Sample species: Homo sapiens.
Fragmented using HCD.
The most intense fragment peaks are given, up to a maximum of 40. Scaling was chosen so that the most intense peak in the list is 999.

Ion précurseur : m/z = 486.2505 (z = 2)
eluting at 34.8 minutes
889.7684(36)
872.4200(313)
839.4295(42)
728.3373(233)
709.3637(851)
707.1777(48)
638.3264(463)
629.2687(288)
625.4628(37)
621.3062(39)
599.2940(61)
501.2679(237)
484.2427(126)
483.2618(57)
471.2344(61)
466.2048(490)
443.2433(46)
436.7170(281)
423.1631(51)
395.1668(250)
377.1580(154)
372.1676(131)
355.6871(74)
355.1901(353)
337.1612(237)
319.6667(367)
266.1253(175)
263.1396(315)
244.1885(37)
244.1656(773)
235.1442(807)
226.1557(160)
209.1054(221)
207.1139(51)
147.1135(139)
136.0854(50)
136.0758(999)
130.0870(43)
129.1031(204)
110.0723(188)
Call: VYAHQEPK (confidence 0.99)
Modifications: none
Theoretical neutral mass: 970.4872 Da
Error: -0.8 ppm
Matched intensity: 89%
Bonds covered: 7 of 7
Protein: Ribosyldihydronicotinamide dehydrogenase [quinone] (NQO2, P16083)
Taxon: Homo sapiens
Measured neutral mass: 970.486 Da
Order not shown by the fragments: none
Assigned peaks: immonium H at 110.0723, y1-H2O at 129.1031, y1-NH3 at 130.0870, immonium Y at 136.0758, y1 at 147.1135, int. AH at 209.1054, y2-H2O at 226.1557, a2 at 235.1442, y2 at 244.1656, b2 at 263.1396, int. HQ at 266.1253, y5++ at 319.6667, int. AHQ at 337.1612, int. YAH at 372.1676, int. HQE-H2O at 377.1580, int. HQE at 395.1668, y7++ at 436.7170, a4 at 443.2433, int. AHQE at 466.2048, b4 at 471.2344, y4-H2O at 483.2618, y4-NH3 at 484.2427, y4 at 501.2679, b5 at 599.2940, y5-NH3 at 621.3062, y5 at 638.3264, y6 at 709.3637, b6 at 728.3373, y7 at 872.4200